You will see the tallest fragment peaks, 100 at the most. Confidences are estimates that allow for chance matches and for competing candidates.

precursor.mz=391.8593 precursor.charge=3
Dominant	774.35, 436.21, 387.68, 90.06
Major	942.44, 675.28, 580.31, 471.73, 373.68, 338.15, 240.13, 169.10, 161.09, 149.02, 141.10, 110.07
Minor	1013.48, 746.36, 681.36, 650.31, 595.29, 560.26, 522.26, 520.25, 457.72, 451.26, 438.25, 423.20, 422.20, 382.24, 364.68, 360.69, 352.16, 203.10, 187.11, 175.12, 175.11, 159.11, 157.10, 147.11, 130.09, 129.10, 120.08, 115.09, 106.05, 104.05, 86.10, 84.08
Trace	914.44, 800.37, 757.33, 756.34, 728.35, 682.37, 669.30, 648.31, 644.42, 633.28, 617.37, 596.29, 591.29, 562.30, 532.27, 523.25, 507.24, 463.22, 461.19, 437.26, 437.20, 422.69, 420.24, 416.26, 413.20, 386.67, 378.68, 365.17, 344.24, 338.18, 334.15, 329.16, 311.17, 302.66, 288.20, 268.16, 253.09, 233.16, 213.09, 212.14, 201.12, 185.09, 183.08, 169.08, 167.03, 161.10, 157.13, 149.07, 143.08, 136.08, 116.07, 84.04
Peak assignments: y1 at 90.06; y2 at 161.09; b3 at 352.16; b4 at 423.20; b5 at 560.26; b6 at 675.28; b6(2+) at 338.15; b7 at 774.35; b7(2+) at 387.68; b8(2+) at 436.21; b9 at 942.44; b9(2+) at 471.73; b10 at 1013.48; b10(2+) at 507.24; y2-H2O at 143.08; b3-H2O at 334.15; b7-H2O at 756.34; b7-H2O(2+) at 378.68; a2 at 187.11; a5 at 532.27; a7 at 746.36; a9 at 914.44; int. PA-CO at 141.10; int. PA at 169.10; int. PAA at 240.13; int. HD at 253.09; int. VPA at 268.16; int. PAAA at 311.17; int. HAHD at 461.19; imm H at 110.07
Leading candidate: DVHAHDVPAAAA
Probability correct: 99%
Also possible: none found
Modified residues: none | Chemical formula: C50H76N16O17 | Calculated mass: 1172.5574 Da | Precursor mass error: -1.2 ppm | Matched intensity: 65% | Bonds covered: 9 of 11 | Stretches of unproven order: D1-H3

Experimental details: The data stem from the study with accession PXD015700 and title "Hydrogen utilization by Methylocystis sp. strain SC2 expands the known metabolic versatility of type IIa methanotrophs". Species sampled: Methylocystis hydrogenophila. Conditions of this sample: strain: SC2; material: cells. The sample was digested using trypsin. Acquired on Q Exactive.